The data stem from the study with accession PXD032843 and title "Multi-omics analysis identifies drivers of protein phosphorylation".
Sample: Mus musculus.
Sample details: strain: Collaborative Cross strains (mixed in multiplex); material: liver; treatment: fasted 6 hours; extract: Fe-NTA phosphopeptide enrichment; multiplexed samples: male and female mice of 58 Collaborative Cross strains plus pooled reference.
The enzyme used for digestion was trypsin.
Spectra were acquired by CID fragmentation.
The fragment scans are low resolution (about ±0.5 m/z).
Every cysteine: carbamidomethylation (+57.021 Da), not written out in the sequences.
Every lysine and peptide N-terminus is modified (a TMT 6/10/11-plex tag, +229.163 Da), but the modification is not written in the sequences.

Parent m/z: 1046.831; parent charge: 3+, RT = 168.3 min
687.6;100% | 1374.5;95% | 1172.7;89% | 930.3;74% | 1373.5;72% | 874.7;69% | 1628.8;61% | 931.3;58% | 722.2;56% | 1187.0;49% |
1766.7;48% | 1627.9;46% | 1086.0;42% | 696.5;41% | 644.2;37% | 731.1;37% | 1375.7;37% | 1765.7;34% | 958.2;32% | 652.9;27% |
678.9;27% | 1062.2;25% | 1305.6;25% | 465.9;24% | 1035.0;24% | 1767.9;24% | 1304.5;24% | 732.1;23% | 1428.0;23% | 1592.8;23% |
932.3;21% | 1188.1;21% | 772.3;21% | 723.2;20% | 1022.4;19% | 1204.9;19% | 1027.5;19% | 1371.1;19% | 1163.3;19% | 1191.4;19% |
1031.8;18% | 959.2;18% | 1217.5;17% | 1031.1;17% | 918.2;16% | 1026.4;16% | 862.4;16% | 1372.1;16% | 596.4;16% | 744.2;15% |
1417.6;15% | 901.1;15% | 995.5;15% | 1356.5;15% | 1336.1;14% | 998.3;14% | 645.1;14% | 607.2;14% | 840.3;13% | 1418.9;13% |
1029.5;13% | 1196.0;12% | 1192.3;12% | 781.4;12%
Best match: S(ph)PLDPDSGLLSCTLPNGFGGLSGPEGER, high
Modified residues: phosphorylation on S1
Molecular formula: C128[13C]4H210N34[15N]O49PS
Theoretical neutral mass: 3137.4580 Da
Protein match: Sentrin-specific protease 3 (Senp3, Q9EP97)
Organism: Mus musculus
Precursor neutral mass: 3137.471 Da
Stretches of unproven order: S1-L3, P5-G8, S11-T13, P15-F18, G19-L21, G23-R28
Peak identities:
- y14^2, 687.6
- y14, 1373.5
- b4, 722.2
- y6, 644.2
- y7, 731.1
- b14, 1765.7
- y10, 958.2
- b10^2, 652.9
- b10+i, 1305.6
- b10, 1304.5
- b4+i, 723.2
- b21^2, 1204.9
- b9, 1191.4
- y10+i, 959.2
- y20^2, 1031.1
- y18^2, 918.2
- y15^2, 744.2
- y14-NH3, 1356.5
- y6+i, 645.1
- b3, 607.2
- b9+i, 1192.3